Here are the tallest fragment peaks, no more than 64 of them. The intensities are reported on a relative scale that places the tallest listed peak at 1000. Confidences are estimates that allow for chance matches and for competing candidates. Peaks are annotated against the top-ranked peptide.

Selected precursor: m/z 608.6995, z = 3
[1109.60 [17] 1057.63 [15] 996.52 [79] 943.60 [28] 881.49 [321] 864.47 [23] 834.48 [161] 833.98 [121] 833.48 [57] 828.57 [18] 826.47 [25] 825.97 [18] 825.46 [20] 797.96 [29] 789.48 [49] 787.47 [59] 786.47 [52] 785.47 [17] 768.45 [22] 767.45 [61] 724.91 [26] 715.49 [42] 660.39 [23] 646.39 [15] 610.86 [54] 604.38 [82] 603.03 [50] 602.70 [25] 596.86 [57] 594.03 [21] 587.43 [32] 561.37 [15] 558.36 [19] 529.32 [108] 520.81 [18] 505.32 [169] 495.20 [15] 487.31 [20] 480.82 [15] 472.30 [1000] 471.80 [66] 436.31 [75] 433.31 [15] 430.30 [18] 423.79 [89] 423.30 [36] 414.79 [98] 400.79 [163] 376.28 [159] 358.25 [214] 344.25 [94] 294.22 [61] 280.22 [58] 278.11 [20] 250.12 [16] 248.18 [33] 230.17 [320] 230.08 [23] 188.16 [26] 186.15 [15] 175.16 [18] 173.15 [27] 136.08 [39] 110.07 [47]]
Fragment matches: {"y1": 376.28, "y2": 505.32, "y3": 604.38, "y4": 767.45, "y5": 881.49, "y6": 996.52, "y7": 1109.60, "b1": 587.43, "b1^2": 294.22, "b2": 715.49, "b2^2": 358.25, "b3": 828.57, "b3^2": 414.79, "b4": 943.60, "b4^2": 472.30, "b5": 1057.63, "b5^2": 529.32, "b6^2": 610.86, "b7^2": 660.39, "b8^2": 724.91, "y2-18": 487.31, "y5-17": 864.47, "b5-17^2": 520.81, "precursor-18^3": 602.70, "precursor-17^3": 603.03, "N(+0.98)N internal": 230.08, "NY-28 internal": 250.12, "NY internal": 278.11, "immonium Y": 136.08, "intact tag": 230.17}
Match: (+229.16)-K(+229.16)QIN(+0.98)NYVEK(+229.16)
Reliability: confident, 99%
Modifications: a TMT 6/10/11-plex tag on the N-terminus, a TMT 6/10/11-plex tag on K1, deamidation on N4 and a TMT 6/10/11-plex tag on K9
Elemental formula: C74[13C]12H141N16[15N]3O23
Share of listed intensity explained: 67%
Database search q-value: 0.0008
Neutral mass: 1823.077 Da
Stretches of unproven order: none

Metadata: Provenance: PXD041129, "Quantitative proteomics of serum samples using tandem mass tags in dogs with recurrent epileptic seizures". The analysed material came from Canis lupus. Conditions of this sample: material: serum. Enzymatic digestion was performed using trypsin. Acquired on Q Exactive.